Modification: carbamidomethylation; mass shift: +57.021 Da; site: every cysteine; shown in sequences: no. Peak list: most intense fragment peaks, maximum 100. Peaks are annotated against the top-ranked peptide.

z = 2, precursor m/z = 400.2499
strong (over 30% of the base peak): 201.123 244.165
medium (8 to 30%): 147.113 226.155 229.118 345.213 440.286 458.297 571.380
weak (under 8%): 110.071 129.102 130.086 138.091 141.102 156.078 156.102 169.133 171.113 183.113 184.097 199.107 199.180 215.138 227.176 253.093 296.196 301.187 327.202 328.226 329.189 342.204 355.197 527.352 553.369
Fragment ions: 147.113 (y1 +K), 244.165 (y2 +P), 345.213 (y3 +T), 458.297 (y4 +L), 571.380 (y5 +L), 229.118 (b2 +DL), 342.204 (b3 +L), 129.102 (y1-H2O), 130.086 (y1-NH3), 226.155 (y2-H2O), 327.202 (y3-H2O), 440.286 (y4-H2O), 553.369 (y5-H2O), 201.123 (a2), 171.113 (int(TP-CO)), 199.107 (int(TP)), 199.180 (int(LL-CO)), 215.138 (int(LT)), 227.176 (int(LL))
Potential peptides:
1. DLLLTPK (moderate)
2. DLILTPK (very weak)
The I/L forms fit the peaks equally well.

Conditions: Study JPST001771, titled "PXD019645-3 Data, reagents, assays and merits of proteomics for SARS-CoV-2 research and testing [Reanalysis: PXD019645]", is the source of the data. Sample conditions: material: cells. Enzymatic digestion was performed using trypsin. Instrument | Orbitrap Fusion Lumos.